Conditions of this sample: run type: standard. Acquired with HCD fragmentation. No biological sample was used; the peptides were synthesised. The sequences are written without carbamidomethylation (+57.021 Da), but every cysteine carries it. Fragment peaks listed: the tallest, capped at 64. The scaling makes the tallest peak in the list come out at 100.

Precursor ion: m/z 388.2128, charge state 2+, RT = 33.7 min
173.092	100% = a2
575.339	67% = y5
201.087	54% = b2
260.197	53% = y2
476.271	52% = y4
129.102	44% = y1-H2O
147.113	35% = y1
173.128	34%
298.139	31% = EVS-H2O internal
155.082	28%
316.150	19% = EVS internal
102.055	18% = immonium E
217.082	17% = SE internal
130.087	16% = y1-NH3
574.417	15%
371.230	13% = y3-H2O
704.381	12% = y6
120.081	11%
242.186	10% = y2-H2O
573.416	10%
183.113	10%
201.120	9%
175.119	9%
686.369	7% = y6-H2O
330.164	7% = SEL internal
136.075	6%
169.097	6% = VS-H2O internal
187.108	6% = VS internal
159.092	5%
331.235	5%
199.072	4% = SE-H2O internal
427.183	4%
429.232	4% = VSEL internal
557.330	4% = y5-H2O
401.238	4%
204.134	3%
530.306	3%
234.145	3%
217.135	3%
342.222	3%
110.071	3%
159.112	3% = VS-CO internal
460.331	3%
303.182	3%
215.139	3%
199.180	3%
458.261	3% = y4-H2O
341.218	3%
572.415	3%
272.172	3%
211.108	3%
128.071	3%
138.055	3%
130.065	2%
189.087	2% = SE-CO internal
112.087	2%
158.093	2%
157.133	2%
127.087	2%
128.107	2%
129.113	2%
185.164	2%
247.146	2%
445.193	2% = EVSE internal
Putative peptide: AEVSELK
ID confidence: 0.99
Modified residues: none
Error: -1.7 ppm
Cleavages seen: 5 of 6
Order not fixed by the main ion series: S4-E5